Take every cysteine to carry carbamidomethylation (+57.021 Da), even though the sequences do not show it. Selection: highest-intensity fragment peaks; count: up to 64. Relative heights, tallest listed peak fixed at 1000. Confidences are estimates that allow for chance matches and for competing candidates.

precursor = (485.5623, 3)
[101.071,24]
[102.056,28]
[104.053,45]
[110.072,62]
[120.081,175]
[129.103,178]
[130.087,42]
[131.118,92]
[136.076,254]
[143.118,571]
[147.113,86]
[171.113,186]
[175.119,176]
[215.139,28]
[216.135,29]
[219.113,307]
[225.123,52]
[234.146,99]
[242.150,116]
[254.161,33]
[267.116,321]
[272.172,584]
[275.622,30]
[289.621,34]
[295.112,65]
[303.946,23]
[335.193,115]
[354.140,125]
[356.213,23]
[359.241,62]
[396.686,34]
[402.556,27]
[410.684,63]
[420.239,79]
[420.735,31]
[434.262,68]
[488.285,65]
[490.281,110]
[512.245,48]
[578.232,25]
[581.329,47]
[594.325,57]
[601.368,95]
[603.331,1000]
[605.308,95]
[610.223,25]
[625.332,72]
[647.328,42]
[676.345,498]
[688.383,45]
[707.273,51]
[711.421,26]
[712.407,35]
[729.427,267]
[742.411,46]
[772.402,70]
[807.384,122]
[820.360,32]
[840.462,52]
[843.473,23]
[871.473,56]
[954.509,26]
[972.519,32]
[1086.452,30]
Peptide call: PGGNDHEIFTDPR, probability 0.40
Measured neutral mass: 1453.665 Da
Matched peaks:
272.17,y2
175.12,y1
120.08,immonium F
354.14,b7++
410.68,b8++
110.07,immonium H
707.27,b7
289.62,b6++
254.16,y2-H2O
820.36,b8
102.06,immonium E
578.23,b6

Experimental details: The material is from Mus musculus. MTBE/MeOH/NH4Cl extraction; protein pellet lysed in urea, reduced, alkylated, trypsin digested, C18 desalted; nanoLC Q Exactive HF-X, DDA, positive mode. The sample: genotype: wild type; health: healthy. Enzymatic digestion was performed using trypsin. MS2 spectra: HCD, acquired on Q Exactive HF-X.